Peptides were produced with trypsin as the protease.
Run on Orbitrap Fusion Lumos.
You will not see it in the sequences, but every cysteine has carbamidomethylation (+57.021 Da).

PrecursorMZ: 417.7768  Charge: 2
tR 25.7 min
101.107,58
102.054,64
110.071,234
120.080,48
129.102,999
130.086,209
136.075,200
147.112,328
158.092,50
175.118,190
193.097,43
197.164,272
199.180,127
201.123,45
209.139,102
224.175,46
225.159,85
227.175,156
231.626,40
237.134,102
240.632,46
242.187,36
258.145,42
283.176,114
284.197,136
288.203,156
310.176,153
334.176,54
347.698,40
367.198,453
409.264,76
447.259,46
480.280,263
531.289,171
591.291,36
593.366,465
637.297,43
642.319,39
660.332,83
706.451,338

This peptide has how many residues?
7 residues in total.

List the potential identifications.
KILIGYK
Certainty: confident, 99%

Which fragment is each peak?
101.107,a1
129.102,y1-H2O
130.086,y1-NH3
136.075,Y immonium
147.112,y1
199.180,internal-IL-CO
224.175,b2-H2O
225.159,b2-NH3
227.175,internal-IL
242.187,b2
284.197,internal-LIG
310.176,y2
334.176,internal-IGY
367.198,y3
409.264,parent-NH3++
447.259,internal-LIGY
480.280,y4
593.366,y5
706.451,y6

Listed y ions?
y1, y2, y3, y4, y5 and y6.